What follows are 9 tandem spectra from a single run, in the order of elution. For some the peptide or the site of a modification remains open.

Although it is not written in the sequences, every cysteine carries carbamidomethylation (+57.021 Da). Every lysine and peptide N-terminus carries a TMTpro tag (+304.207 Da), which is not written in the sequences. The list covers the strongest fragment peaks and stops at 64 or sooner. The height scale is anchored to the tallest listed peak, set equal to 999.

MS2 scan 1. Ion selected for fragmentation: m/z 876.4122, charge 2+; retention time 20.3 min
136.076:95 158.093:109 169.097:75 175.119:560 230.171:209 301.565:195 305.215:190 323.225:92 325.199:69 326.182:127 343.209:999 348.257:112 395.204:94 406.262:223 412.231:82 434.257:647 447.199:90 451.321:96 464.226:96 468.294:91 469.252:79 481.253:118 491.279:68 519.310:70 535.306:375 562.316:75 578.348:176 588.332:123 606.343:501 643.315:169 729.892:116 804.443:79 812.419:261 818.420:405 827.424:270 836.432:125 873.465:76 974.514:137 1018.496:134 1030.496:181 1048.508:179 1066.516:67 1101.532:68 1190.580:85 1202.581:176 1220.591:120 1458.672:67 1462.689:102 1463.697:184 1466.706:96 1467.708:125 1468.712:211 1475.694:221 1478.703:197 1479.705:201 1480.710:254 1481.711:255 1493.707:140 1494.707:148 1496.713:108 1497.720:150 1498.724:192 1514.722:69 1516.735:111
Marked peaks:
- y(1), 175.12
- y(3), 343.21
- b(1), 434.26
- b(2), 535.31
- b(3), 606.34
- b(5), 804.44
- y(1)-NH3, 158.09
- y(3)-H2O, 325.20
- y(3)-NH3, 326.18
- y(4)-H3PO4, 412.23
- y(10)-H3PO4, 1048.51
- y(12)-H3PO4, 1220.59
- b(3)-H2O, 588.33
- b(6)-H2O, 873.47
- b(7)-H2O, 974.51
- a(1), 406.26
- a(3), 578.35
- precursor-H3PO4++, 827.42
- int. AP, 169.10
- Y immonium, 136.08
- cleaved tag, 305.22
Candidate: ETAPTSTYSS[+79.9663]PAR (prob. 0.90)
Intensity explained: 46% | Measured neutral mass: 1750.810 Da

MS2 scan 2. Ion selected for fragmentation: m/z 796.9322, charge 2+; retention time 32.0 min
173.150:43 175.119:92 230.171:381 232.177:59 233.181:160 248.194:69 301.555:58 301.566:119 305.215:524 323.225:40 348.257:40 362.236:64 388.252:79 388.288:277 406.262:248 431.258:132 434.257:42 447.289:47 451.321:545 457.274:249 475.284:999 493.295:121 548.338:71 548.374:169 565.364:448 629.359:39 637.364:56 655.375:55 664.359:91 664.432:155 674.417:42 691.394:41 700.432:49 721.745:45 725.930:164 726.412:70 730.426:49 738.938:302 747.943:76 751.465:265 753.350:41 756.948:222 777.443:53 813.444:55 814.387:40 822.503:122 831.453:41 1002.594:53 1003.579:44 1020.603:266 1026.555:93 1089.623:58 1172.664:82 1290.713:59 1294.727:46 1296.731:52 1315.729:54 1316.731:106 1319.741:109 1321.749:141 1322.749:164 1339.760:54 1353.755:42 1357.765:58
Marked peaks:
- y(1), 451.32
- y(2), 565.36
- y(3), 664.43
- y(4), 751.47
- y(5), 822.50
- y(7), 1020.60
- b(1), 406.26
- y(2)-NH3, 548.34
- y(7)-H2O, 1002.59
- y(7)-NH3, 1003.58
- y(8)-H3PO4, 1089.62
- b(2)-H3PO4, 475.28
- b(4)-H2O, 753.35
- b(6)-H3PO4, 831.45
- precursor-H3PO4++, 747.94
- cleaved tag, 305.22
Candidate: TS[+79.9663]PTASVNK (prob. 0.98)
Intensity explained: 46% | Measured neutral mass: 1591.850 Da

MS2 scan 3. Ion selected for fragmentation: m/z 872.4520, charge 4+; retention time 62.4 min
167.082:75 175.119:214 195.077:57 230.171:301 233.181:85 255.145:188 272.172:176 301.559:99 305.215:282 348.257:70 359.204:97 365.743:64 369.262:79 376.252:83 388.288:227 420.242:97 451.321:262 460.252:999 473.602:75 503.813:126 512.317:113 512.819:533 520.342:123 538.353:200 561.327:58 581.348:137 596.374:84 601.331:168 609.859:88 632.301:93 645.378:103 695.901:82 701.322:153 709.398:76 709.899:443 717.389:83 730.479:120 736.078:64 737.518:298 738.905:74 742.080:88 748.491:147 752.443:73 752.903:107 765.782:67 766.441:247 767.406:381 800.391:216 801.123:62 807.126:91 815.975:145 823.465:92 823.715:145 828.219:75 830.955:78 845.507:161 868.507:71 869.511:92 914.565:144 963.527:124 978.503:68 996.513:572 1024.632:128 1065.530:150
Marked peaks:
- y(1), 175.12
- y(2), 272.17
- y(3), 359.20
- y(4), 460.25
- y(6), 632.30
- b(1), 376.25
- b(4), 1024.63
- b(4)++, 512.82
- b(5)++, 581.35
- b(6)++, 609.86
- b(7)++, 645.38
- b(8)++, 709.90
- b(8)+++, 473.60
- b(9)++, 766.44
- b(10)++, 815.98
- y(2)-NH3, 255.15
- y(7)-H3PO4, 701.32
- y(8)-H3PO4, 800.39
- y(10)-H3PO4, 996.51
- b(4)-H2O++, 503.81
- a(1), 348.26
- int. YK, 596.37
- cleaved tag, 305.22
Candidate: AKTDHGAEIVYKS[+79.9663]PVVS[+79.9663]GDTSPR (prob. 0.90); alternatively AKTDHGAEIVY[+79.9663]KSPVVS[+79.9663]GDTSPR (prob. 0.05)
The doubt is over which residue is modified.
Intensity explained: 51% | Measured neutral mass: 3485.779 Da

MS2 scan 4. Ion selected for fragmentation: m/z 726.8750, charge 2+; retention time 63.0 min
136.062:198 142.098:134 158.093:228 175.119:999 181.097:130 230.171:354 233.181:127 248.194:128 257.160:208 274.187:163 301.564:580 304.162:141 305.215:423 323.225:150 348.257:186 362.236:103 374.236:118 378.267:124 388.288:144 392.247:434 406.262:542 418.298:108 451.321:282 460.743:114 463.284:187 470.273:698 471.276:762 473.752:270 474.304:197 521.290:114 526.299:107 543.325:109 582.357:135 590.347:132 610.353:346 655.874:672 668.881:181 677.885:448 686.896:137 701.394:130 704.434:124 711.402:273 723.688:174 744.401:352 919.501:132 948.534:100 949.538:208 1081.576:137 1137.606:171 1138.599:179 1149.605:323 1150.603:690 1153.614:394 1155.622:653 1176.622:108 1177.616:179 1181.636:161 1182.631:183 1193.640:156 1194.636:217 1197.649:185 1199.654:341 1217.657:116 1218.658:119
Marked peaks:
- y(1), 175.12
- y(2), 274.19
- y(4), 474.30
- b(1), 392.25
- b(2), 463.28
- b(3), 610.35
- b(4), 711.40
- y(1)-NH3, 158.09
- y(2)-NH3, 257.16
- y(5)-H3PO4, 543.33
- b(8)-H3PO4, 1081.58
- a(3), 582.36
- precursor-H3PO4++, 677.89
- cleaved tag, 305.22
Candidate: SAFTTS[+79.9663]TVVR (prob. 0.85); alternatively SAFTT[+79.9663]STVVR (prob. 0.10)
The doubt is over which residue is modified.
Intensity explained: 26% | Measured neutral mass: 1451.735 Da

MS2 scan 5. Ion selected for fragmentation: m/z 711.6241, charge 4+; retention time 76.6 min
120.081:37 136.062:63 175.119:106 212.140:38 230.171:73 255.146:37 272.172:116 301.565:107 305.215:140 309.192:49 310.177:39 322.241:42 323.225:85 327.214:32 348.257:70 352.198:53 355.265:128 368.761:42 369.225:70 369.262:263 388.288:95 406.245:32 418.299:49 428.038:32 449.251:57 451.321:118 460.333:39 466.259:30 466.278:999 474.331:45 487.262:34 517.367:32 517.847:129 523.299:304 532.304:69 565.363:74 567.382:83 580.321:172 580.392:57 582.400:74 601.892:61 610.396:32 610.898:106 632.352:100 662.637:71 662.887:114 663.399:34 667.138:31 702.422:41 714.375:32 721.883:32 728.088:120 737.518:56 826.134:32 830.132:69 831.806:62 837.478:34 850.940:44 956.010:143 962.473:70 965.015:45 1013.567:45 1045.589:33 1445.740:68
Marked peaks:
- y(1), 175.12
- y(2), 272.17
- y(3), 369.23
- y(4), 466.28
- b(1), 737.52
- b(1)++, 369.26
- b(3)++, 474.33
- b(4)++, 517.85
- b(5)++, 567.38
- y(2)-NH3, 255.15
- y(3)-NH3, 352.20
- y(4)-NH3, 449.25
- y(6)-H3PO4, 632.35
- y(10)-H3PO4, 1045.59
- y(10)-H3PO4++, 523.30
- y(14)-H3PO4, 1445.74
- b(6)-H3PO4++, 601.89
- int. GLR, 327.21
- cleaved tag, 305.22
Candidate: KPLSVS[+79.9663]PSTDGLRSPS[+79.9663]PPPR (prob. 0.70); alternatively KPLSVS[+79.9663]PSTDGLRS[+79.9663]PSPPPR (prob. 0.15)
The doubt is over which residue is modified.
Measured neutral mass: 2842.467 Da

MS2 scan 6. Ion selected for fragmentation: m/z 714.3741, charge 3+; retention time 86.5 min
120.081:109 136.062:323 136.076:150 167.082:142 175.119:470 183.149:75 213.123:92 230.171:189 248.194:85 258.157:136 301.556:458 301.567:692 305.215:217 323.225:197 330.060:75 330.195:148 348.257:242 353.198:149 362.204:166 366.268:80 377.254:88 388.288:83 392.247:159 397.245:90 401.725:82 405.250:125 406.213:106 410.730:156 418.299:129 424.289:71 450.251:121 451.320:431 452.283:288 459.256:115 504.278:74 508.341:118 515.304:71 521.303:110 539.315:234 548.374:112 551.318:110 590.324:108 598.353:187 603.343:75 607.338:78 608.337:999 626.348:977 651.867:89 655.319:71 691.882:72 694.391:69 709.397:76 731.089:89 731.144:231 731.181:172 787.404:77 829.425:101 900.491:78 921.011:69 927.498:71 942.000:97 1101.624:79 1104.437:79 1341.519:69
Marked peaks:
- y(1), 175.12
- y(4), 515.30
- y(4)++, 258.16
- b(1), 452.28
- b(2), 539.32
- b(3), 626.35
- b(8), 1101.62
- y(8)-H3PO4, 829.43
- y(14)-H3PO4++, 709.40
- b(2)-H2O, 521.30
- b(3)-H2O, 608.34
- a(1), 424.29
- a(3), 598.35
- int. PPPL, 405.25
- F immonium, 120.08
- cleaved tag, 305.22
Candidate: FSSPPPLAIGTSS[+79.9663]PSRR (prob. 0.70); alternatively FSSPPPLAIGTS[+79.9663]SPSRR (prob. 0.15); alternatively FSSPPPLAIGT[+79.9663]SSPSRR (prob. 0.05)
The doubt is over which residue is modified.
Measured neutral mass: 2140.100 Da

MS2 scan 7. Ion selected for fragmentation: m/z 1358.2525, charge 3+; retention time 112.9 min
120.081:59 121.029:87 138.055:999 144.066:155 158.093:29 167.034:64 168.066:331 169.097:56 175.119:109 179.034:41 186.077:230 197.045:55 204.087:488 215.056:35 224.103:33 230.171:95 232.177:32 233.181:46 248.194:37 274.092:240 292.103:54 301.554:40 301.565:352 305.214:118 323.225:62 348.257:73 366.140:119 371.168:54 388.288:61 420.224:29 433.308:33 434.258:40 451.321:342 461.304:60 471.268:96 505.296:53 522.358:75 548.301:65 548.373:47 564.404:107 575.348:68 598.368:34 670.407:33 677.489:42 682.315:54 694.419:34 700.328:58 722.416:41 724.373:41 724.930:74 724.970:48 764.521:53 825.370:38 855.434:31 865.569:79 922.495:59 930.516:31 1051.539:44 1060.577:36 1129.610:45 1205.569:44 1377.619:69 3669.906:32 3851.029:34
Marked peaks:
- y(1), 451.32
- y(2), 564.40
- y(3), 677.49
- y(4), 764.52
- y(5), 865.57
- b(2), 548.30
- b(7), 1205.57
- b(9), 1377.62
- b(12)++, 825.37
- y(1)-H2O, 433.31
- cleaved tag, 305.21
Candidate: QDRENEEGDTGNWYSSDEDEGGS[+79.9663]S[+79.9663]VTSILK (prob. 0.15); alternatively QDRENEEGDTGNWYS[+79.9663]S[+79.9663]DEDEGGSSVTSILK (prob. 0.10); alternatively QDRENEEGDTGNWY[+79.9663]SS[+79.9663]DEDEGGSSVTSILK (prob. 0.10); alternatively QDRENEEGDTGNWYSS[+79.9663]DEDEGGSS[+79.9663]VTSILK (prob. 0.10)
The doubt is over which residue is modified.
Measured neutral mass: 4071.736 Da

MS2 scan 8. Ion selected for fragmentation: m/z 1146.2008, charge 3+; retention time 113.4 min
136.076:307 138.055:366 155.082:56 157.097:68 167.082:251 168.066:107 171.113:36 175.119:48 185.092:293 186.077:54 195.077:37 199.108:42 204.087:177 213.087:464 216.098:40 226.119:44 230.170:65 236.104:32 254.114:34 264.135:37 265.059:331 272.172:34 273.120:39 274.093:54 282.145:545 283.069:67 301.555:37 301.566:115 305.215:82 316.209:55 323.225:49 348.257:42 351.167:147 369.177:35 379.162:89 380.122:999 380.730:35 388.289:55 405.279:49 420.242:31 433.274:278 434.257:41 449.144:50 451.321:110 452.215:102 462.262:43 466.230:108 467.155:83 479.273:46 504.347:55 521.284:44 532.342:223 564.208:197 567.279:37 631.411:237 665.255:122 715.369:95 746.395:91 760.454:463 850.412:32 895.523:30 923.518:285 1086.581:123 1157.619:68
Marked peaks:
- y(2), 283.07
- y(3), 380.12
- y(4), 467.16
- y(5), 564.21
- y(6), 665.26
- b(1), 433.27
- b(2), 532.34
- b(3), 631.41
- b(4), 760.45
- b(5), 923.52
- b(6), 1086.58
- b(7), 1157.62
- y(2)-H3PO4, 185.09
- y(2)-H2O, 265.06
- y(3)-H3PO4, 282.15
- y(4)-H3PO4, 369.18
- y(4)-H2O, 449.14
- y(5)-H3PO4, 466.23
- y(6)-H3PO4, 567.28
- a(1), 405.28
- a(2), 504.35
- a(5), 895.52
- int. PG, 155.08
- int. GI, 171.11
- int. TP, 199.11
- int. SQ, 216.10
- int. PGA, 226.12
- int. SQG, 273.12
- int. PGAPR, 479.27
- Y immonium, 136.08
- cleaved tag, 305.22
Candidate: QVVEYYASQGIS[+79.9663]PGAPRPSTPAMTPSPS[+79.9663]P (prob. 0.40); alternatively QVVEYYASQGISPGAPRPST[+79.9663]PAMTPSPS[+79.9663]P (prob. 0.30); alternatively QVVEYYASQGISPGAPRPS[+79.9663]TPAMTPSPS[+79.9663]P (prob. 0.10)
The doubt is over which residue is modified.
Measured neutral mass: 3435.581 Da

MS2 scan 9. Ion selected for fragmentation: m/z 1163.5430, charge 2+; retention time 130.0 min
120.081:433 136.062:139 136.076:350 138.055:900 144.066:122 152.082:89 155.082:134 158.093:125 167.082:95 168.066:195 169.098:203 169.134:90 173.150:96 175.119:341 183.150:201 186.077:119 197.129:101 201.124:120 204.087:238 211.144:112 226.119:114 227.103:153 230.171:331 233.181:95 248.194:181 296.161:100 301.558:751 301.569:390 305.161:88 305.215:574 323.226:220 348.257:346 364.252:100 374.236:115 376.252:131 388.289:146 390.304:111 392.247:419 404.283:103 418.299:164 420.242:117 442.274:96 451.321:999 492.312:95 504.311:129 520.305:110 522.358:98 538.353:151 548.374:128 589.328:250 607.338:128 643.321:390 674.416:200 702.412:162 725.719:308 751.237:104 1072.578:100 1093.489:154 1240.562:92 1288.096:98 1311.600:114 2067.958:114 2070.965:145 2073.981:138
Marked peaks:
- y(1), 175.12
- y(5), 643.32
- y(9), 1093.49
- y(10), 1240.56
- y(11), 1311.60
- b(1), 392.25
- b(2), 520.31
- b(3), 607.34
- y(1)-NH3, 158.09
- y(2)-NH3, 305.16
- b(3)-H2O, 589.33
- b(4)-H2O, 702.41
- a(1), 364.25
- a(2), 492.31
- F immonium, 120.08
- cleaved tag, 305.22
Candidate: SQSLT[+79.9663]NAFSFSESSFFR (prob. 0.85); alternatively SQS[+79.9663]LTNAFSFSESSFFR (prob. 0.15)
The doubt is over which residue is modified.
Intensity explained: 27% | Measured neutral mass: 2325.071 Da

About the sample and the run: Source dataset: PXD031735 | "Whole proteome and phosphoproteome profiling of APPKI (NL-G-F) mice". The biological source of the sample is Mus musculus. The sample: material: brain. For digestion, trypsin was used. Spectra from Q Exactive HF, fragmentation method HCD.